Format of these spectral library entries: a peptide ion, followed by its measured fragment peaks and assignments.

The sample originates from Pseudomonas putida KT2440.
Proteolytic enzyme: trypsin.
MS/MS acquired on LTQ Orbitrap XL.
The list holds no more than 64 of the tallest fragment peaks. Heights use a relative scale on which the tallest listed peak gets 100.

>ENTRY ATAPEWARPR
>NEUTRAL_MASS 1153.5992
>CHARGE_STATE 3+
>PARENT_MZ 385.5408
 m/z (Th)  Int. [%] assignment
=============================
   84.081         4
   86.097         4
  100.076        19
  110.060         2
  127.087         4
  129.103         7
  143.118         4
  145.097        33        a2
  155.082        27    b2-H2O
  173.092        15        b2
  175.119         7        y1
  226.119         4    b3-H2O
  227.102         4   int. PE
  272.170         4        y2
  304.500        23     y7^3+
  343.198        12     y5^2+
  407.721         4     y6^2+
  447.734         8 y7-NH3^2+
  456.246       100     y7^2+
  491.763        82     y8^2+
  542.289        21     y9^2+
  547.284         2
END
Conf.: 99%